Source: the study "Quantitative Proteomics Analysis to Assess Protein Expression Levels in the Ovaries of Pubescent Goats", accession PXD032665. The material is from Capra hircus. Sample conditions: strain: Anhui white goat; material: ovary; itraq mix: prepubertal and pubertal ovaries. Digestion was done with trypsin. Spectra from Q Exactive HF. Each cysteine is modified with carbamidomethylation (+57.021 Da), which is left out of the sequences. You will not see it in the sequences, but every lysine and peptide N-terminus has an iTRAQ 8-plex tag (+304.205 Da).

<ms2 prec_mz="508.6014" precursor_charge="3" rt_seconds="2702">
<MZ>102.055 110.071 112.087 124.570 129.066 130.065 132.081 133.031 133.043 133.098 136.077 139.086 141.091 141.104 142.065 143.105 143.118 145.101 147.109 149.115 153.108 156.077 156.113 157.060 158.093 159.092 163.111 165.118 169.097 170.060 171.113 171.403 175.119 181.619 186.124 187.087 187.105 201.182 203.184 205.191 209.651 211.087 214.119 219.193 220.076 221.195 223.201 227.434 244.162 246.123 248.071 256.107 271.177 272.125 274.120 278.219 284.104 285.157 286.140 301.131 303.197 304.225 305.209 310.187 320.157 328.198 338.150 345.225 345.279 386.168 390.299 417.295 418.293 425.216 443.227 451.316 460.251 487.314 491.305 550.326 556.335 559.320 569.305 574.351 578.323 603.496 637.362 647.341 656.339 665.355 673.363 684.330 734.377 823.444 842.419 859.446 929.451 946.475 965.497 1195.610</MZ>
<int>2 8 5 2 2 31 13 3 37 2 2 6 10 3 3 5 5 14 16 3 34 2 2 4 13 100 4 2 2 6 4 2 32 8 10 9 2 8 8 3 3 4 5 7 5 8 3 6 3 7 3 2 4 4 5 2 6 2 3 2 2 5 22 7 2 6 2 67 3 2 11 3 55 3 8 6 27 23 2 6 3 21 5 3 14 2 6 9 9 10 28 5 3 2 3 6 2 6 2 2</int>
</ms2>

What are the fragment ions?
175.119 → y1 +R
345.225 → y3 +GL
460.251 → y4 +D
559.320 → y5 +V
673.363 → y6 +N
859.446 → y7 +W
946.475 → y8 +S
418.293 → b1 +I
578.323 → b2 +C
665.355 → b3 +S
158.093 → y1-NH3
271.177 → y2-NH3
328.198 → y3-NH3
443.227 → y4-NH3
656.339 → y6-NH3
842.419 → y7-NH3
929.451 → y8-NH3
647.341 → b3-H2O
390.299 → a1
550.326 → a2
637.362 → a3
143.118 → internal-GL-CO
171.113 → internal-GL
186.124 → internal-NV-CO
214.119 → internal-NV
220.076 → internal-CS-CO
246.123 → internal-SW-CO
248.071 → internal-CS
256.107 → internal-SW-H2O
272.125 → internal-VDG
274.120 → internal-SW
286.140 → internal-DGL
301.131 → internal-WN
386.168 → internal-NVDG
112.087 → imm(R-NH3)
133.043 → imm(C(cam))
159.092 → imm(W)

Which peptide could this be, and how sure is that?
ICSWNVDGLR
Match confidence: 0.99

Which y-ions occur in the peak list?
y1, y3, y4, y5, y6, y7 and y8.

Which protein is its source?
DNA repair nuclease/redox regulator APEX1 (A0A8C2RNZ8), residues 64 to 73 (not unique: other genes encoding it, 2).